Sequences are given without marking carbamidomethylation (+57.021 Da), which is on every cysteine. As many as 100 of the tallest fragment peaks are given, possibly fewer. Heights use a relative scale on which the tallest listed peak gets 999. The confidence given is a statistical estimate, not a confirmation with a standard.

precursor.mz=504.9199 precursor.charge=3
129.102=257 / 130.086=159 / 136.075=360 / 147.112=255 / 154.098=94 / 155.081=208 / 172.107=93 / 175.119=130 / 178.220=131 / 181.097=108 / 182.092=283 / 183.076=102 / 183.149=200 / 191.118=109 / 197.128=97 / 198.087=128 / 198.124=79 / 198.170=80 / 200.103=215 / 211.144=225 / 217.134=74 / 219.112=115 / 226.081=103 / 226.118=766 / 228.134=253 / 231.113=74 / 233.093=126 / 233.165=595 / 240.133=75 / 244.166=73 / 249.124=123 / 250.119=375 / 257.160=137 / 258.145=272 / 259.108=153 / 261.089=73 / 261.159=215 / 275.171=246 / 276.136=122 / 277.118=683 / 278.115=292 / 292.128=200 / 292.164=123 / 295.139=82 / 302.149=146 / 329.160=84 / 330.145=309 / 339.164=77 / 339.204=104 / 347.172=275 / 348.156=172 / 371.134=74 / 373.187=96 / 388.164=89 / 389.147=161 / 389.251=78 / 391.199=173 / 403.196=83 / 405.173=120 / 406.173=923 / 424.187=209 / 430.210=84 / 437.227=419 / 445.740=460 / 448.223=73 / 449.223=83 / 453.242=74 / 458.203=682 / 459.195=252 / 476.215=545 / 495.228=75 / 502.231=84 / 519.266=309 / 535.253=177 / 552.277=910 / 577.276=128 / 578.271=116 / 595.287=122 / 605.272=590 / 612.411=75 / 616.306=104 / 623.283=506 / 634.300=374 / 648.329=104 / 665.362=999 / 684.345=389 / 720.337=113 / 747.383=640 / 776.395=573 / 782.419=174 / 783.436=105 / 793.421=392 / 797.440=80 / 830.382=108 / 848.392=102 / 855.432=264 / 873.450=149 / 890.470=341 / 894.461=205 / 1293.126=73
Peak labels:
665.362: y_5
406.173: int(NYQ)
552.277: y_4
226.118: int(PQ)
277.118: int(FE)
458.203: b_4-H2O
605.272: b_5-H2O
776.395: y_6-NH3
476.215: b_4
623.283: b_5
445.740: y_7²⁺
437.227: y_7-NH3²⁺
793.421: y_6
250.119: int(NY-CO)
136.075: imm(Y)
890.470: y_7
330.145: b_3-NH3
278.115: int(NY)
182.092: b_2-H2O
347.172: b_3
258.145: y_2-NH3
129.102: y_1-H2O
147.112: y_1
228.134: int(IN)
275.171: y_2
200.103: b_2
424.187: int(FEF)
292.128: int(YQ)
535.253: y_4-NH3
391.199: int(INY)
348.156: int(AFE)
130.086: y_1-NH3
259.108: int(FE-H2O)
873.450: y_7-NH3
257.160: y_2-H2O
249.124: int(FE-CO)
595.287: a_5
219.112: int(AF)
720.337: b_6
191.118: int(AF-CO)
830.382: b_7-H2O
339.204: int(PQI)
616.306: int(PQINY)
648.329: y_5-NH3
848.392: b_7
183.076: b_2-NH3
373.187: int(FPQ)
172.107: a_2
502.231: int(EFPQ)
329.160: b_3-H2O
198.124: int(PQ-CO)
453.242: int(PQIN)
Putative IDs:
1) QAFEFPQINYQK [99%]
Modified residues: none | Monoisotopic mass: 1511.7409 Da | Error: -2.0 ppm | Explained intensity: 67% | Bond coverage: 9 of 11 | Source protein: Retinoid isomerohydrolase (RPE65, Q16518) | Position in protein: 414-425 | Taxon: Homo sapiens | Measured neutral mass: 1511.738 Da | Stretches of unproven order: Q1-A2, N9-Y10

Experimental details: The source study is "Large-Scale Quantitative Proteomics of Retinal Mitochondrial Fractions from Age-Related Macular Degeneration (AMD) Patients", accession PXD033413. The sample is from Homo sapiens. Experimental condition: material: retinal pigment epithelium, organelle-enriched fraction; clinical group: early AMD (Minnesota Grading System stage 2). The digestion used trypsin. For these measurements the instrument was Orbitrap Fusion Lumos.